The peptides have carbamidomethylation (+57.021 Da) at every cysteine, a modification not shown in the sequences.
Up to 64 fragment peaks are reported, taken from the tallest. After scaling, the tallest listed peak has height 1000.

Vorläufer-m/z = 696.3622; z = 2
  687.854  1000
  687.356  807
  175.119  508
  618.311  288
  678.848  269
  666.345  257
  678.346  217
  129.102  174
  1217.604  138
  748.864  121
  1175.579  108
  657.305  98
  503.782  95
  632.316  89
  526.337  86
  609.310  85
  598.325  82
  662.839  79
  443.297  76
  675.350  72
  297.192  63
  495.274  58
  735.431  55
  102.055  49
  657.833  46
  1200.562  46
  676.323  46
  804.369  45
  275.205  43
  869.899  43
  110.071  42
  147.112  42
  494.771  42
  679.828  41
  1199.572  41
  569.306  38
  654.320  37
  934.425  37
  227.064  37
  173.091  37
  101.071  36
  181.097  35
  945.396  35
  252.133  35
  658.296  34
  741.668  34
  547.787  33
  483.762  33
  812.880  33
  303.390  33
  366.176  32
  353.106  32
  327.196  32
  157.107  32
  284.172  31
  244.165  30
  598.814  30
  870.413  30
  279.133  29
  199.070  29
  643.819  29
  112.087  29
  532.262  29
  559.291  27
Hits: {"AAQDRDQIYRR": "favoured"}
What each peak is:
mz,ion
175.119,y1
735.431,y5
503.782,y7++
657.305,b6
1217.604,b10
609.310,b10++
494.771,y7-H2O++
495.274,y7-NH3++
1199.572,b10-H2O
1200.562,b10-NH3
687.356,parent-H2O++
687.854,parent-NH3++
101.071,imm Q
112.087,imm R-NH3

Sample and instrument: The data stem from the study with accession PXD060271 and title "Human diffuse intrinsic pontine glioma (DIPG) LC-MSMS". Sample species: Homo sapiens. Protease used: trypsin. Which instrument and fragmentation? Q Exactive HF and HCD.